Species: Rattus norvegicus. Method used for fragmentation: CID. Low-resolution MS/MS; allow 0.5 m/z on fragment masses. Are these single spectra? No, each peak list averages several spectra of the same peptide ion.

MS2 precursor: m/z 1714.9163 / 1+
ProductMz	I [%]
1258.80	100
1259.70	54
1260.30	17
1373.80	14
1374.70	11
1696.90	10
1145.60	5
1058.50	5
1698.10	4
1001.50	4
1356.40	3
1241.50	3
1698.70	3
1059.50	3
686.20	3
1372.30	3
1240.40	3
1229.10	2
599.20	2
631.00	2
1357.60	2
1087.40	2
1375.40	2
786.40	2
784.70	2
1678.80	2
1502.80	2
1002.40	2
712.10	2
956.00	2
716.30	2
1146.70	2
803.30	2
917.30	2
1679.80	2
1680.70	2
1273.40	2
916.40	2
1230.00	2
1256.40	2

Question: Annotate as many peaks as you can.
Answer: y8+ 1001.50, y8+ M+1 1002.40, y9+ 1058.50, y9+ M+1 1059.50, y10+ 1145.60, y10+ M+1 1146.70, y11+ 1258.80, y11+ M+1 1259.70, y12+ 1373.80, y12+ M+1 1374.70, y13+ 1502.80, parent-H2O+ 1696.90

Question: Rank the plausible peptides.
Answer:
#1 VIEDLSGPYIWVPAR	99%

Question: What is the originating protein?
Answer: Disks large homolog 4 (Dlg4, P31016), residues 707 to 721.